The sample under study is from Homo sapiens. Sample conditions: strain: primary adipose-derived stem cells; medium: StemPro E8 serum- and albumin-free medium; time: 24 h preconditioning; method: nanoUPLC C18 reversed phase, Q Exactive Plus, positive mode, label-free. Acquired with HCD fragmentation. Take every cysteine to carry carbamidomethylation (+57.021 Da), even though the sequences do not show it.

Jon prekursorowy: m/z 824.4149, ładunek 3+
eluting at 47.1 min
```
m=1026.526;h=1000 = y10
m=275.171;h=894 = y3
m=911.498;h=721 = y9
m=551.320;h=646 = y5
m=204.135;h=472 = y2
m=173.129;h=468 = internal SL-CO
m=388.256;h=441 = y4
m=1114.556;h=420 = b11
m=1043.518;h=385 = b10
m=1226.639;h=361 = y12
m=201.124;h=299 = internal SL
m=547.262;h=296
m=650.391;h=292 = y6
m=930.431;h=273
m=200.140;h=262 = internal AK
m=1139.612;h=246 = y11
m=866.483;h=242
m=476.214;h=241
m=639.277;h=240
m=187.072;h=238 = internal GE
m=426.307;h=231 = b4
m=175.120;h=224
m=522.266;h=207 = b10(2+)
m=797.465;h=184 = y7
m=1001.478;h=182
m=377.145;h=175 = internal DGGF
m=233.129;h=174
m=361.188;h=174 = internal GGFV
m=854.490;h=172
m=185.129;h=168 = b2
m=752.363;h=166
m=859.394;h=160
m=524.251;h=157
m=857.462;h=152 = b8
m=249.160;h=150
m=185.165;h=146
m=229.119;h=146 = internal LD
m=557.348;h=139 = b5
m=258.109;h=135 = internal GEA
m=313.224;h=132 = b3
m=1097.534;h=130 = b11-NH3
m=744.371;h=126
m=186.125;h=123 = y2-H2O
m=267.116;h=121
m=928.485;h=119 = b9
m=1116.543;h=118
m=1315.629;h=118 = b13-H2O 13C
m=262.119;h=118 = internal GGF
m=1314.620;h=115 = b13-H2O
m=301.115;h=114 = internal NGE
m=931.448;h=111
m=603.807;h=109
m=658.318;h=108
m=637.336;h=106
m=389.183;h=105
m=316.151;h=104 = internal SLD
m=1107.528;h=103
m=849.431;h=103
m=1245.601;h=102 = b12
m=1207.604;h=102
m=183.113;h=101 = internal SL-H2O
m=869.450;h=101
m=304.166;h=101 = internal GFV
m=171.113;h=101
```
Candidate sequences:
  IAKIMNGEADAMSLDGGFVYIAGK [near certain, 99%]
Mods: none | Theoretical neutral mass: 2470.2236 Da | Precursor error: -0.3 ppm | Backbone bonds with an ion: 18 of 23 | Species: Homo sapiens | Observed mass: 2470.223 Da | Stretches of unproven order: I1-A2, N6-E8, G23-K24